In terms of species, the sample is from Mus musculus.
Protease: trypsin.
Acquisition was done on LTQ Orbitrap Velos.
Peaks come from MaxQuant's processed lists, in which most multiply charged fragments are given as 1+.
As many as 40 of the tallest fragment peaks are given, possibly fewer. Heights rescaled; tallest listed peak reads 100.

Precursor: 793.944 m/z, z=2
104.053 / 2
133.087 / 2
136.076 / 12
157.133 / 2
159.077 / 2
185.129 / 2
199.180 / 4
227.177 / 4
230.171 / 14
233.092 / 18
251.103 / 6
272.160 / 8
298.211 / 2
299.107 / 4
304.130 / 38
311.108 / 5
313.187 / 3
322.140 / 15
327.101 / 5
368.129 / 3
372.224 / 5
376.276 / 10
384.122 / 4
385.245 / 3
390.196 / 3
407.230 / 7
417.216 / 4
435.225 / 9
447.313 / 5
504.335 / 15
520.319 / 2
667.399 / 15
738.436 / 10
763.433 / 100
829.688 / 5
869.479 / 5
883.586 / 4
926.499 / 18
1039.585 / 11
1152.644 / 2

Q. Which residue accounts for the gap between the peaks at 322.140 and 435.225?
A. The step is 113.085; leucine or isoleucine (L/I) has residue mass 113.084 and matches it.

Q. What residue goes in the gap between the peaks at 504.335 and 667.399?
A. gap=163.064; residue=tyrosine (Y); residue mass=163.063

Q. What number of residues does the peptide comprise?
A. Peptide length = 13 residues.

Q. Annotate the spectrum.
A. 376.276 = y(1) +K[+229.1629]; 447.313 = y(2) +A; 504.335 = y(3) +G; 667.399 = y(4) +Y; 738.436 = y(5) +A; 869.479 = y(6) +M; 926.499 = y(7) +G; 1039.585 = y(8) +I; 251.103 = b(2) +YS; 322.140 = b(3) +A; 435.225 = b(4) +L; 233.092 = b(2)-H2O; 304.130 = b(3)-H2O; 417.216 = b(4)-H2O; 407.230 = a(4); 157.133 = AL-CO internal; 159.077 = SA internal; 185.129 = AL internal; 199.180 = LI-CO internal; 227.177 = LI internal; 272.160 = SAL internal; 298.211 = ALI internal; 385.245 = SALI internal; 104.053 = imm M; 136.076 = imm Y; 230.171 = cleaved tag

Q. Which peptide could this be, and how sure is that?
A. YSALIIGMAYGAK[+229.1629] (very strong)

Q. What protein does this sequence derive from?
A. ATP synthase F(0) complex subunit e, mitochondrial (Atp5me, Q06185), residues 16 to 28.

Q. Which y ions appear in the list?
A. y1, y2, y3, y4, y5, y6, y7 and y8.

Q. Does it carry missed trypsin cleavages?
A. None present.